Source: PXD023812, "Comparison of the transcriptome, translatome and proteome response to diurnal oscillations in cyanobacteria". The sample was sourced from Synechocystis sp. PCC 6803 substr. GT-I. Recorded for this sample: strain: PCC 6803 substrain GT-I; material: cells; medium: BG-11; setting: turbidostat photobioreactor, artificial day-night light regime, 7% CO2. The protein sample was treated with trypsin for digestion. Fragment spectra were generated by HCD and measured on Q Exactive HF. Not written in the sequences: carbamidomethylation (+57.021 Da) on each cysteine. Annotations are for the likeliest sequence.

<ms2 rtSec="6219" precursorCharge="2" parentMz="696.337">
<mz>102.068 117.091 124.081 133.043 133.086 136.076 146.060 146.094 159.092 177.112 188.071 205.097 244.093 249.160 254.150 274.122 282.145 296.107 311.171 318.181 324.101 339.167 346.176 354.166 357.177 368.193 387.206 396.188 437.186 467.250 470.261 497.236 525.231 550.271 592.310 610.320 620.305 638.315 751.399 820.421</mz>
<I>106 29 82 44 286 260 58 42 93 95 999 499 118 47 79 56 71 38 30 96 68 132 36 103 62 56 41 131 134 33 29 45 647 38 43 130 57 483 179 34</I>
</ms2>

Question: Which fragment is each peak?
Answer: 133.043 -> immonium C(cam) | 136.076 -> immonium Y | 159.092 -> immonium W | 205.097 -> y1 | 244.093 -> internal GGE | 254.150 -> a3 | 274.122 -> internal LC | 282.145 -> b3 | 296.107 -> internal CY-CO | 311.171 -> a4 | 318.181 -> y2 | 324.101 -> internal CY | 339.167 -> b4 | 357.177 -> internal IGGE | 368.193 -> a5 | 387.206 -> internal ILC | 396.188 -> b5 | 437.186 -> internal LCY | 497.236 -> a6 | 525.231 -> b6 | 550.271 -> internal ILCY | 610.320 -> a7 | 620.305 -> b7-H2O | 638.315 -> b7 | 751.399 -> b8

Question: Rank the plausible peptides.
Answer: [Gln->pyro-Glu]-QGIGGEILCYIW
Chance of being right: 99%

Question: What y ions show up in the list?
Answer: y1 and y2.

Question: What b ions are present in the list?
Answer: b3, b4, b5, b6, b7 and b8.